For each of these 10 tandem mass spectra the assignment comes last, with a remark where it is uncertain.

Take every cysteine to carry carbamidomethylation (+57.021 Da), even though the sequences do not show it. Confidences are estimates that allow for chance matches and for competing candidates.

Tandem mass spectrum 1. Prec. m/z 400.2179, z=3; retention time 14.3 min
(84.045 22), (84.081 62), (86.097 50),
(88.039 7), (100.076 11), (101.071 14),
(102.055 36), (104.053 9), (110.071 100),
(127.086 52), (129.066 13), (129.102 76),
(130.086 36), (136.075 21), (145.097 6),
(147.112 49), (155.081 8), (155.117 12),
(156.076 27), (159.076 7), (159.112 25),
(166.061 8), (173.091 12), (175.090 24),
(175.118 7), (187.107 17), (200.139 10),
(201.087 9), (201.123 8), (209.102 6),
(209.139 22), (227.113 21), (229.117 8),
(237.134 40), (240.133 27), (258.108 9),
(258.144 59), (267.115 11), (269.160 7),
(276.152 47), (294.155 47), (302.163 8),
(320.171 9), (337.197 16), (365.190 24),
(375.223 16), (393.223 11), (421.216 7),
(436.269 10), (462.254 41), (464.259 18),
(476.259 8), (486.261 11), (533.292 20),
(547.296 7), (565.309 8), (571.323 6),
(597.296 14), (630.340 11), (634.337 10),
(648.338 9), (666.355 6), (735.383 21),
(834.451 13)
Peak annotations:
y1 +K: 147.112
y2 +E: 276.152
y3 +V: 375.223
y4 +S: 462.254
y5 +A: 533.292
y6 +T: 634.337
y7 +T: 735.383
y8 +V: 834.451
y9(2+) +H: 486.261
b2 +AG: 129.066
b4 +VH: 365.190
b5 +V: 464.259
b6 +T: 565.309
b7 +T: 666.355
y1-H2O: 129.102
y1-NH3: 130.086
y2-H2O: 258.144
b6-H2O: 547.296
b7-H2O: 648.338
a2: 101.071
a3: 200.139
a4: 337.197
a5: 436.269
int(GVH): 294.155
int(GVHV): 393.223
imm. E-H2O: 84.045
imm. K-NH3: 84.081
imm. E: 102.055
imm. H: 110.071
Match: AGVHVTTASVEK - very strong, 99%

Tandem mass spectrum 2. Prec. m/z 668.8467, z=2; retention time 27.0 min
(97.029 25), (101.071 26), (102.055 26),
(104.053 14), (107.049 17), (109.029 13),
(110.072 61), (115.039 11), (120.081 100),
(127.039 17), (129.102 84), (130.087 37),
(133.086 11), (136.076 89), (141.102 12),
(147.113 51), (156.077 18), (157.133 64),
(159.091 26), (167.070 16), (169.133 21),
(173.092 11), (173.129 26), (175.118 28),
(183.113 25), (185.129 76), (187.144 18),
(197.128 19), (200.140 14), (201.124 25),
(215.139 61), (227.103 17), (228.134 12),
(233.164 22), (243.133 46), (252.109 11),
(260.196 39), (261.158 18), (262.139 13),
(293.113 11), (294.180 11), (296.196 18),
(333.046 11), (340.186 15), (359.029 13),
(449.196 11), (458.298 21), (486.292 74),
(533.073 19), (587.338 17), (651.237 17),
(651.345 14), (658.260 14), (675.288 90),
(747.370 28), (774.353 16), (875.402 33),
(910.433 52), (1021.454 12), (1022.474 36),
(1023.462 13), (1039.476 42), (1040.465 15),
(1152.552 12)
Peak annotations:
y1 +K: 147.113
y2 +I: 260.196
y4 +PE: 486.292
y5 +T: 587.338
y6 +C: 747.370
y7 +Y: 910.433
y8 +E: 1039.476
y9 +I: 1152.552
b2 +LA: 185.129
y1-H2O: 129.102
y1-NH3: 130.087
a2: 157.133
int(PEI): 340.186
imm. E: 102.055
imm. Y: 136.076
Match: LAIEYCTPEIK - very strong, 99%

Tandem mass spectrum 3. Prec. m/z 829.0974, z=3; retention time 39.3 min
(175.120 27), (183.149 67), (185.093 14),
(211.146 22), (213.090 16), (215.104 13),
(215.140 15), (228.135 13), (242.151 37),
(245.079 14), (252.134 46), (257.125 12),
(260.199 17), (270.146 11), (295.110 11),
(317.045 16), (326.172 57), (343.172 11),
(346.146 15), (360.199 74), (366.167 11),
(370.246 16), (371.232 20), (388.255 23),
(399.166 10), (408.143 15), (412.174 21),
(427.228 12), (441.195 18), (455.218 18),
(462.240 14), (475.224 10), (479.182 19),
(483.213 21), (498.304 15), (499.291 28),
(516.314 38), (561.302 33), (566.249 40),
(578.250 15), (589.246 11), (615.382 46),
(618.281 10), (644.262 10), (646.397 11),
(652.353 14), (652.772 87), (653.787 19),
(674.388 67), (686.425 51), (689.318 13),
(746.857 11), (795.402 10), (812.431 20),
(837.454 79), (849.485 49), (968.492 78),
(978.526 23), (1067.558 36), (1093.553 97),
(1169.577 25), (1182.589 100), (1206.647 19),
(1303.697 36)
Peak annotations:
y2 +LK: 260.199
y3 +Q: 388.255
y4 +Q: 516.314
y5 +V: 615.382
y6 +A: 686.425
y7 +Y: 849.485
y8 +E: 978.526
y9 +D: 1093.553
y10 +I: 1206.647
y11 +P: 1303.697
y11(2+): 652.353
b4: 462.240
b5 +V: 561.302
b6 +I: 674.388
b7 +Y: 837.454
b8 +M: 968.492
b9 +V: 1067.558
b10 +D: 1182.589
y3-H2O: 370.246
y3-NH3: 371.232
y4-H2O: 498.304
y4-NH3: 499.291
a6: 646.397
int(PI-CO): 183.149
int(PI): 211.146
int(VD): 215.104
int(VQ): 228.135
int(QL): 242.151
int(DE): 245.079
int(QQ): 257.125
int(YM): 295.110
int(DPI): 326.172
int(MVD): 346.146
int(DEY): 408.143
int(AVQQ): 427.228
int(DPID): 441.195
int(PIDE): 455.218
int(DEYA): 479.182
int(PIDEY): 618.281
int(PIDEYA): 689.318
Match: KGFEVIYMVDPIDEYAVQQLK - very strong, 99%

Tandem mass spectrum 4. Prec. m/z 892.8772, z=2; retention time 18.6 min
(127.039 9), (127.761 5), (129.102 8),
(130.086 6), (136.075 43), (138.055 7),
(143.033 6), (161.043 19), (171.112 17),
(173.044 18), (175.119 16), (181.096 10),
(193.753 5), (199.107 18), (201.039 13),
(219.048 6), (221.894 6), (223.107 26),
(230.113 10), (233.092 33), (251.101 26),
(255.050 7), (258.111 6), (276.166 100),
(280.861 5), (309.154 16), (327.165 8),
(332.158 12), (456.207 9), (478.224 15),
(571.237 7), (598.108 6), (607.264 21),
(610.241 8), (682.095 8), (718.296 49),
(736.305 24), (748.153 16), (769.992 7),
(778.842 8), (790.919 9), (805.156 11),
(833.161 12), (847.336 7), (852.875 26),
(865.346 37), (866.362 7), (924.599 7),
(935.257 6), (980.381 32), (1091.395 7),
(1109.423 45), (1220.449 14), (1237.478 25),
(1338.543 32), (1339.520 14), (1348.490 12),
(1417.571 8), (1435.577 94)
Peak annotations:
y1 +R: 175.119
y2 +T: 276.166
y4 +SD: 478.224
y5 +E: 607.264
y6 +E: 736.305
y7 +E: 865.346
y8 +D: 980.381
y9 +E: 1109.423
y10 +Q: 1237.478
y11 +T: 1338.543
y12 +P: 1435.577
y12(2+): 718.296
b2 +YS: 251.101
y7-H2O: 847.336
y9-H2O: 1091.395
y10-NH3: 1220.449
y10-H2O(2+): 610.241
y12-H2O: 1417.571
b2-H2O: 233.092
b3-H2O: 332.158
a2: 223.107
int(PT-CO): 171.112
int(PT-H2O): 181.096
int(PT): 199.107
int(TQ): 230.113
int(PTQ-H2O): 309.154
int(PTQ): 327.165
int(PTQE): 456.207
int(PTQED): 571.237
imm. Y: 136.075
Match: YSVPTQEDEEESDTR - very strong, 99%

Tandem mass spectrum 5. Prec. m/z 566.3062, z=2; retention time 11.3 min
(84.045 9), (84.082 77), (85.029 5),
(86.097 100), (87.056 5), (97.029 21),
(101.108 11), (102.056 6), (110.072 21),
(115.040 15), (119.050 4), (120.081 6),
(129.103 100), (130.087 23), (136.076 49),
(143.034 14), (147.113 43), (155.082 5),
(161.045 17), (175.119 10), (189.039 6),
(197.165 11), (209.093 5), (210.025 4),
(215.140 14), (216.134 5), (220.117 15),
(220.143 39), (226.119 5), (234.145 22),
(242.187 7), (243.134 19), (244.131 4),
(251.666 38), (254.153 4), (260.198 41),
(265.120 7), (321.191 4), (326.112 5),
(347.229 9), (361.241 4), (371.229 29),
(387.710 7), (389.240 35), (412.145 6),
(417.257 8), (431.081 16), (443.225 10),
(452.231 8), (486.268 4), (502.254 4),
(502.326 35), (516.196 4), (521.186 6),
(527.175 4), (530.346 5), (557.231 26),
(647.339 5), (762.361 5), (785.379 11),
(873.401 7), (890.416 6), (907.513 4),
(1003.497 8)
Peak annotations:
y1 +K: 147.113
y2 +S: 234.145
y3 +I: 347.229
y6 +NAD: 647.339
y7 +D: 762.361
y8 +Q: 890.416
y9 +I: 1003.497
y9(2+): 502.254
b2 +KI: 242.187
b7: 785.379
y1-H2O: 129.103
y1-NH3: 130.087
y2-H2O: 216.134
y8-NH3: 873.401
a1: 101.108
imm. Q-NH3: 84.045
imm. K-NH3: 84.082
imm. L/I: 86.097
imm. N: 87.056
Match: KIQDNADISK - very strong, 99%

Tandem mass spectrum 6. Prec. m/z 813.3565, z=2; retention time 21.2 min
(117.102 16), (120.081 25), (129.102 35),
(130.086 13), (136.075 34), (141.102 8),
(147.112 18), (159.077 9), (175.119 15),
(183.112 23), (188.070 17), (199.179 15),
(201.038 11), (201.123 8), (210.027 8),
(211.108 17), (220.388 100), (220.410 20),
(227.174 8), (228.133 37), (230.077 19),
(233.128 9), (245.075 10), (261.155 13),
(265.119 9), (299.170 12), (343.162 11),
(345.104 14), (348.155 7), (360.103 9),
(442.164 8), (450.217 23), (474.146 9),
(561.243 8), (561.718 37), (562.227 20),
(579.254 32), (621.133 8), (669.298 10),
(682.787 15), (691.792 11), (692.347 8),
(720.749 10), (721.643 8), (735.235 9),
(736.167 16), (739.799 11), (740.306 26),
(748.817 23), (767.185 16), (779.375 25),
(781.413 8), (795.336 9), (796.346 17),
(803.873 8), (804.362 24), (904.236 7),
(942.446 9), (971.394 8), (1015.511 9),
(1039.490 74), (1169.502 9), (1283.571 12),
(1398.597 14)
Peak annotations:
y1 +K: 147.112
y4 +SSE: 450.217
y5 +E: 579.254
y6 +I: 692.347
y7 +S: 779.375
y8 +Y: 942.446
y9 +P: 1039.490
y11 +DE: 1283.571
y12 +D: 1398.597
b2 +IN: 228.133
b3 +D: 343.162
y1-H2O: 129.102
y1-NH3: 130.086
y5-H2O: 561.243
y5-NH3: 562.227
b2-NH3: 211.108
prec-H2O(2+): 804.362
int(NDD): 345.104
int(PYS): 348.155
int(DDE): 360.103
int(NDDE): 474.146
imm. Y: 136.075
Match: INDDEPYSIESSEK - strong, 90%

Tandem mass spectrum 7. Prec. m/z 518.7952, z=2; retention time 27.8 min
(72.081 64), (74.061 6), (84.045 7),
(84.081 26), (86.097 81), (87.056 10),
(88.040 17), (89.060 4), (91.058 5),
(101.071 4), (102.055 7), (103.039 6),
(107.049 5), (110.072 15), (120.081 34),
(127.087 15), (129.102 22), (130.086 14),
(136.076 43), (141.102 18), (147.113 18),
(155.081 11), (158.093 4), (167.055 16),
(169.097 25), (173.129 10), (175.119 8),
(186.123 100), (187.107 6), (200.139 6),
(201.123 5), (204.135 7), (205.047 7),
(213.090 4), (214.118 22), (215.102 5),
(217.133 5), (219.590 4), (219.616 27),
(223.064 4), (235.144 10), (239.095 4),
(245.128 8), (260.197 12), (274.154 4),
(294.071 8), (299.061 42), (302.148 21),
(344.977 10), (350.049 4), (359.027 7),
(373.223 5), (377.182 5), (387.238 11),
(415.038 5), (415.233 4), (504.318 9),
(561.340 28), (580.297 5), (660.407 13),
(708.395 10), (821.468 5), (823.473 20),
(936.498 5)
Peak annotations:
y1 +K: 147.113
y2 +I: 260.197
y4 +PF: 504.318
y5 +G: 561.340
y6 +V: 660.407
y7 +Y: 823.473
b2 +NV: 214.118
b3 +Y: 377.182
y1-H2O: 129.102
y1-NH3: 130.086
a1: 87.056
a2: 186.123
int(GP-CO): 127.087
int(GP): 155.081
int(PF-CO): 217.133
int(PF): 245.128
int(GPF): 302.148
int(GPFI): 415.233
imm. V: 72.081
imm. K-NH3: 84.081
imm. L/I: 86.097
imm. F: 120.081
imm. Y: 136.076
Match: NVYVGPFIK - very strong, 99%

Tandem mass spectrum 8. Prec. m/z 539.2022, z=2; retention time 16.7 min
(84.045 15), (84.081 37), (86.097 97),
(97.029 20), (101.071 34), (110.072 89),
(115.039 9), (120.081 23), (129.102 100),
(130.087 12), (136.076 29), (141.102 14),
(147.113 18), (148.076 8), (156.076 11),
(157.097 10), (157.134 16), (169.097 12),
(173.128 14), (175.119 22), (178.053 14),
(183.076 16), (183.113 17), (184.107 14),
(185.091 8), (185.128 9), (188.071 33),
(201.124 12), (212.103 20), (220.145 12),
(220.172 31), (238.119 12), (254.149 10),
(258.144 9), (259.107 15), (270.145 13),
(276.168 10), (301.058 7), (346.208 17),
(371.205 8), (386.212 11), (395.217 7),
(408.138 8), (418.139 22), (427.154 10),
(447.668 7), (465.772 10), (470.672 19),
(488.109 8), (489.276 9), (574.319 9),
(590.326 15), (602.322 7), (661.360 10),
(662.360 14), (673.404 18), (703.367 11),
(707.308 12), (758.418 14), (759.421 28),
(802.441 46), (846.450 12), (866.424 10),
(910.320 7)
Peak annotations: none
Match: none found

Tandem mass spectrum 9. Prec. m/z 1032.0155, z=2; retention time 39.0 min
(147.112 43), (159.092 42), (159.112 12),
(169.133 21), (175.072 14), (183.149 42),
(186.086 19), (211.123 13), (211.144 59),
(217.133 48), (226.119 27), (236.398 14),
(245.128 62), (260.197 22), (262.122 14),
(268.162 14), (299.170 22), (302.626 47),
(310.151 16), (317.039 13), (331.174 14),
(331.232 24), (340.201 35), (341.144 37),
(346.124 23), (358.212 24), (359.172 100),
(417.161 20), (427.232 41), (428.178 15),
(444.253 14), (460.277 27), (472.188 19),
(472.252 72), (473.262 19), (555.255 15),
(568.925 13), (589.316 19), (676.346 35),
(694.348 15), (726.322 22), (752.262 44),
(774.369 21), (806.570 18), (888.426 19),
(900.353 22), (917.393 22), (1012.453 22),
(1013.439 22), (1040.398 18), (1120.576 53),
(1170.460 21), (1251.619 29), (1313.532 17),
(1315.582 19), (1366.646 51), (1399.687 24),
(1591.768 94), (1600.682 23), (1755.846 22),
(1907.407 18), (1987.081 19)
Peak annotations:
y1 +K: 147.112
y2 +I: 260.197
y3 +A: 331.232
y4 +E: 460.277
y5 +E: 589.316
y6 +S: 676.346
y10: 1120.576
y11 +M: 1251.619
y12 +D: 1366.646
y14 +PQ: 1591.768
b2 +LP: 211.144
b3 +F: 358.212
b4 +N: 472.252
b3-H2O: 340.201
b9-H2O: 1012.453
b9-NH3: 1013.439
a2: 183.149
int(PQD): 341.144
int(SEE): 346.124
int(PFN): 359.172
int(SEEA): 417.161
Match: LPFNPQDMSPFLSEEAIK - very strong, 99%

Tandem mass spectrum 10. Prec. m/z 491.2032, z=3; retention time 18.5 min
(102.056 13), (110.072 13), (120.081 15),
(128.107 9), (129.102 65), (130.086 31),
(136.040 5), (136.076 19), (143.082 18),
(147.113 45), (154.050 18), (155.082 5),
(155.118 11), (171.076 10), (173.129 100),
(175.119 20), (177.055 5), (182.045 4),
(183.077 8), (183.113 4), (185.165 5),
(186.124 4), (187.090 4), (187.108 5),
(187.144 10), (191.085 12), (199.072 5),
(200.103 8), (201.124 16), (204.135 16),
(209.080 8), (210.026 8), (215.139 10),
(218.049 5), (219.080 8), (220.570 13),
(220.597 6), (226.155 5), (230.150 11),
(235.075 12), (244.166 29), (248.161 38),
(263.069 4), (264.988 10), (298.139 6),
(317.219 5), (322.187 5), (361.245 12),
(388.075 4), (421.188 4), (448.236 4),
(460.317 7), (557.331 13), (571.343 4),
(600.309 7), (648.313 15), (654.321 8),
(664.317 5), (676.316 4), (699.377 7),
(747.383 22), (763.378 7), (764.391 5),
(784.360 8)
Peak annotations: none
Match: not identified

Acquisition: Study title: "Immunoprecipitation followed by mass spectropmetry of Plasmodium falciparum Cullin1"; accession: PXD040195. The specimen is from Plasmodium falciparum 3D7. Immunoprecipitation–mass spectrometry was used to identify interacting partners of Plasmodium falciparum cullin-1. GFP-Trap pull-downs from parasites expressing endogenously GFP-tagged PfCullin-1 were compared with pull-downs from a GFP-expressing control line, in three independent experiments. Conditions of this sample: material: parasite lysate (asexual erythrocytic stages); genotype: GFP-expressing control; treatment: GFP-Trap immunoprecipitation; time: asynchronous culture; medium: RPMI 1640-albumax with human erythrocytes; extract: GFP-Trap eluate, in-gel tryptic digest. The peptides result from digestion with trypsin. Fragmentation: HCD; instrument: Q Exactive HF.